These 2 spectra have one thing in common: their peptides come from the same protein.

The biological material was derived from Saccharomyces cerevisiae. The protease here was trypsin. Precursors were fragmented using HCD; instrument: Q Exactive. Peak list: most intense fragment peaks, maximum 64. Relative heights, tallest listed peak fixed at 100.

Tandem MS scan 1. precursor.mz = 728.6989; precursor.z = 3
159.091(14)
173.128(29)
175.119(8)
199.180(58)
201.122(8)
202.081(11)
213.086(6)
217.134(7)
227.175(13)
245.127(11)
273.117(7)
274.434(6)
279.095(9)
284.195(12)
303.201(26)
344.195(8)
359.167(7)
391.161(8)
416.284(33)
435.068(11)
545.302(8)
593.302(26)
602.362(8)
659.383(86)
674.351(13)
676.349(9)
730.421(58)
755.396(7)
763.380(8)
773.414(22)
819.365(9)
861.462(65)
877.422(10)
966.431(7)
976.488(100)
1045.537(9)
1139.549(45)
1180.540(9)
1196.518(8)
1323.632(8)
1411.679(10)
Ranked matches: {"LLGMSTAVSNAYDMAGWLGVK": 0.99}
Explained peaks:
159.091 imm W
199.180 a2
202.081 int SN
227.175 b2
273.117 int SNA
279.095 int YD
284.195 b3
303.201 y3
391.161 int MSTA
416.284 y4
602.362 y5
659.383 y6
674.351 b7
730.421 y7
773.414 b8
861.462 y8
976.488 y9
1045.537 b11
1139.549 y10
1323.632 b13

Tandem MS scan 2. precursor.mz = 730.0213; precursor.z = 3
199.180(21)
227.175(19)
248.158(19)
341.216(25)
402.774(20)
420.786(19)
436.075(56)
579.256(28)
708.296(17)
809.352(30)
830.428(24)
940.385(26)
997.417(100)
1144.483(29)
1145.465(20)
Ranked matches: {"LLNVFDQLTFGMTESEDTK": 0.99}
Explained peaks:
199.180 a2
227.175 b2
248.158 y2
341.216 b3
579.256 y5
708.296 y6
809.352 y7
830.428 b7
940.385 y8
997.417 y9
1144.483 y10

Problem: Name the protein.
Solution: RQC trigger complex helicase SLH1 (SLH1, P53327).